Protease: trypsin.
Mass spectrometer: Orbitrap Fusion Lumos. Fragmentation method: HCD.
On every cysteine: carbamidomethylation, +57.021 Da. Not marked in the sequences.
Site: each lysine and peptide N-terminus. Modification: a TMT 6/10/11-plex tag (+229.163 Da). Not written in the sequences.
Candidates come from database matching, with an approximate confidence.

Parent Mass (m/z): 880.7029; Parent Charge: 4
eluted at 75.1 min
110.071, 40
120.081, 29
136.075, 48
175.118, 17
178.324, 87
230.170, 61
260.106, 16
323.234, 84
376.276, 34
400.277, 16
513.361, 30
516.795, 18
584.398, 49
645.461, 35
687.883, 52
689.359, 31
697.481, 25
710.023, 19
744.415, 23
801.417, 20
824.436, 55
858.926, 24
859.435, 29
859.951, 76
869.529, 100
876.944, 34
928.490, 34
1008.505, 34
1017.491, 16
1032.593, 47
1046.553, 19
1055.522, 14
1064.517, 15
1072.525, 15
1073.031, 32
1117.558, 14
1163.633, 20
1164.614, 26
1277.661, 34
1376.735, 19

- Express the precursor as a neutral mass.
  Result 3518.782 Da; calc: (m/z − 1.00728) × 4.

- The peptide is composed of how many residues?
  Residue count: 28.

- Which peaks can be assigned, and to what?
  [(376.28, "y1 +K"), (645.46, "y3 +IR"), (323.23, "y3^2"), (687.88, "y11^2"), (744.42, "y12^2 +I"), (824.44, "y13^2 +C"), (859.95, "y14^2 +A"), (928.49, "y15^2 +H"), (1008.51, "y16^2 +C"), (1072.53, "y17^2 +Q"), (400.28, "b2 +GL"), (513.36, "b3 +L"), (584.40, "b4 +A"), (697.48, "b5 +L"), (869.53, "b7 +GD"), (1032.59, "b8 +Y"), (1163.63, "b9 +M"), (1277.66, "b10 +N"), (1376.74, "b11 +V"), (1064.52, "b17-H2O^2"), (110.07, "immonium H"), (136.08, "immonium Y"), (230.17, "cleaved tag"), (1073.03, "y17^2+i")]

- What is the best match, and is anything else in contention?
  GLLALGDYMNVQCHACIGGTNVGEDIRK
Match probability: 0.99

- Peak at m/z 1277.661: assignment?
  m/z 1277.661 corresponds to b10, i.e. the first 10 residues (GLLALGDYMN), charge 1+.